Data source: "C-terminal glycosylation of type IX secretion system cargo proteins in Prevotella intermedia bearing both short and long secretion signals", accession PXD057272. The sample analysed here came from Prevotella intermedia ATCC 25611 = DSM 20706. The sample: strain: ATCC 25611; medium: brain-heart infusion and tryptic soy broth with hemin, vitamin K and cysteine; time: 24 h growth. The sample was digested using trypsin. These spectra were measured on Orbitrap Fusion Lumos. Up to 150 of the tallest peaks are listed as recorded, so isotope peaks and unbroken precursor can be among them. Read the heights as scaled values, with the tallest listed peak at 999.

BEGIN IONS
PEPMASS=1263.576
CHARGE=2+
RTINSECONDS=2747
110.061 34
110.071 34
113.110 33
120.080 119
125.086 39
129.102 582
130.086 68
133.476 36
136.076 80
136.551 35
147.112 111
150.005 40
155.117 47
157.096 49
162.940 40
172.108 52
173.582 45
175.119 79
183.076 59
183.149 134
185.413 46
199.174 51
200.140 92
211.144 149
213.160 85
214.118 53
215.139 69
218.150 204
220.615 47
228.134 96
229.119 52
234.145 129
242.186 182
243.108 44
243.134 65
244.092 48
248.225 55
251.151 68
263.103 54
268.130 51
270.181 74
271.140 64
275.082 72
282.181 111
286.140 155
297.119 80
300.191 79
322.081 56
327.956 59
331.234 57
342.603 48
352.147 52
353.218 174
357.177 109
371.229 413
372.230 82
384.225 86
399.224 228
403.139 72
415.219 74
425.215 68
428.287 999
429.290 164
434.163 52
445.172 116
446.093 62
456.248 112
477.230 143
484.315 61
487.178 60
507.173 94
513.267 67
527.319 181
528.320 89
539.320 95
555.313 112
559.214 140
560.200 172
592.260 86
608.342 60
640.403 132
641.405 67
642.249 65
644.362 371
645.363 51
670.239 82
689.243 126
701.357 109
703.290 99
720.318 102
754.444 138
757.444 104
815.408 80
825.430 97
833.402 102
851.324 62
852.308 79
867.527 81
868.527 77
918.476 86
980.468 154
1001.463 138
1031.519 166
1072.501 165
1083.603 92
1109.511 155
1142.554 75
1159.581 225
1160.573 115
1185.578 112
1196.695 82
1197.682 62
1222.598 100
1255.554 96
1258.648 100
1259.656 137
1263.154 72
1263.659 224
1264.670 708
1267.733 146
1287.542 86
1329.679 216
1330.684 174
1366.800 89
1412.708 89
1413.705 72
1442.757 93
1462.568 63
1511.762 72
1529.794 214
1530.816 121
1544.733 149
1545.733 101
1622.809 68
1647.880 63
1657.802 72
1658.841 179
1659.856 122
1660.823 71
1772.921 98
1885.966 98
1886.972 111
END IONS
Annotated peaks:
110.071  immonium H
120.080  immonium F
129.102  y1-H2O
130.086  y1-NH3
136.076  immonium Y
147.112  y1
172.108  a2
183.076  b2-NH3
234.145  y2
297.119  b3-H2O
357.177  internal-IQD
445.172  b4-NH3
477.230  y4
487.178  internal-QDNE
507.173  internal-DFDE
559.214  b5-H2O
560.200  b5-NH3
592.260  y5
689.243  b6-NH3
703.290  y6-NH3
720.318  y6
833.402  y7
851.324  b7-H2O
852.308  b7-NH3
980.468  y8
1109.511  y9
1222.598  y10
1287.542  b11-NH3
1544.733  y13
1545.733  y13 iso1
1657.802  y14
Interpretation: QADFDEYIGQHIEFIQDNESK
ID confidence: high
Alternative assignments: none
Calculated mass: 2525.1347 Da
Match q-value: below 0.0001
Neutral mass: 2525.137 Da
Stretches of unproven order: Q1-Y7, G9-H11, N18-E19
Apparently also in the isolation window: IKEIGVNLESLAVQNC[Carbamidomethyl]ISEPLAK, 2+, precursor 1263.19. Ions: y2 218.150, b2 242.186, y3 331.234, b3 371.229, y4 428.287, b4 484.315, b6 640.403, y6 644.362, b7 754.444, y7 757.444, b8 867.527, y9 1031.519, b10 1083.603, y10 1159.581, b11 1196.695, y11 1258.648, b12 1267.733, y12 1329.679, b13 1366.800, y13 1442.757, y14 1529.794, y15 1658.841, y17 1885.966